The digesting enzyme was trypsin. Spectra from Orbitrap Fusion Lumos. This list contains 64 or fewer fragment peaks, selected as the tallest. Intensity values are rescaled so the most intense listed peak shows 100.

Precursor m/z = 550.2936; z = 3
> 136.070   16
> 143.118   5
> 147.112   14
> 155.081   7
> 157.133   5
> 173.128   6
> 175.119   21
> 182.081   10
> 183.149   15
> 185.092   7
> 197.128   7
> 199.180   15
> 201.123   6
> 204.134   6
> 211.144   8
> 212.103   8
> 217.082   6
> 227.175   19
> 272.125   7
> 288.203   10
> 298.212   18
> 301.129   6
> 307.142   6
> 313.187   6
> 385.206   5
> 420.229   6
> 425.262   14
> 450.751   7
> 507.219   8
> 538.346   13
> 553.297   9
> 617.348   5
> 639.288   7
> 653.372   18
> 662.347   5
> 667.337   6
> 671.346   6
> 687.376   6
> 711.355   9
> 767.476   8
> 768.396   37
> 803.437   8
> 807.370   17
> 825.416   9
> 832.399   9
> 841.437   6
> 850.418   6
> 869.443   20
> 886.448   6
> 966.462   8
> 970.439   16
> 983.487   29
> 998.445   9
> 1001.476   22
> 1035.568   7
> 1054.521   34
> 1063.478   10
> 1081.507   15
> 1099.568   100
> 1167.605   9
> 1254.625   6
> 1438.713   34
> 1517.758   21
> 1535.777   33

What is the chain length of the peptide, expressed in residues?
It contains 15 residues.

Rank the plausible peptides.
IPPSSLANTDDIHLR (prob. 99%)

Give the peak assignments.
768.396 (y(6)) | 1438.713 (y(13)) | 1054.521 (y(9)) | 1535.777 (y(14)) | 983.487 (y(8)) | 175.119 (y(1)) | 1517.758 (y(14)-H2O) | 869.443 (y(7)) | 653.372 (y(5)) | 183.149 (a(2)) | 425.262 (y(3)) | 538.346 (y(4)) | 288.203 (y(2)) | 1167.605 (y(10)) | 553.297 (int(PPSSLA)) | 711.355 (y(13)-NH3++) | 966.462 (y(8)-NH3) | 211.144 (b(2)) | 185.092 (int(PS)) | 272.125 (int(PSS)) | 1254.625 (y(11)) | 217.082 (int(TD)) | 173.128 (int(SL-CO)) | 201.123 (int(SL)) | 671.346 (y(12)++) | 662.347 (y(12)-H2O++) | 385.206 (int(PSSL))

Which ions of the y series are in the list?
y1, y2, y3, y4, y5, y6, y7, y8, y9, y10, y11, y12, y13 and y14.